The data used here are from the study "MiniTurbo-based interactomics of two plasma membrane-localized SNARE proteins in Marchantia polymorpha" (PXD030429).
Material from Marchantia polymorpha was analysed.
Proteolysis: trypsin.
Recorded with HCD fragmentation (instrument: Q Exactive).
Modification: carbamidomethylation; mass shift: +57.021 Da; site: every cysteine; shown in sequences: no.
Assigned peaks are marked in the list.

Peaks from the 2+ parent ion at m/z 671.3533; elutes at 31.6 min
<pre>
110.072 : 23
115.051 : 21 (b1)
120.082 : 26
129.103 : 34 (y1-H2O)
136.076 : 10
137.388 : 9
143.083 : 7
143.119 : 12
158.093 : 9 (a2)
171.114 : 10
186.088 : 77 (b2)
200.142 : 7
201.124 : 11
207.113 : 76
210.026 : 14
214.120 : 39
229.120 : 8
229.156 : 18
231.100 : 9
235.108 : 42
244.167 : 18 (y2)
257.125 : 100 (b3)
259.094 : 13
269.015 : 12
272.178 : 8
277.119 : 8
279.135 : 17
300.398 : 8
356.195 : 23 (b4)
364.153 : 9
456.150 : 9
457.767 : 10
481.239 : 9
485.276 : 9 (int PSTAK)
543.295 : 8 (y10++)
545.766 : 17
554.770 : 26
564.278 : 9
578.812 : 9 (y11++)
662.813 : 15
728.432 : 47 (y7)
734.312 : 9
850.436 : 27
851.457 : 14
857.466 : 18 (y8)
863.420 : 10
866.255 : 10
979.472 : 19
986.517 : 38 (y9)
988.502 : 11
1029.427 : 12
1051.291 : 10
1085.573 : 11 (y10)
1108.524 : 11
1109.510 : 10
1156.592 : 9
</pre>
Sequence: [+43.0058]-AAAVEEPSTAKPK (75%)
Measured neutral mass: 1340.692 Da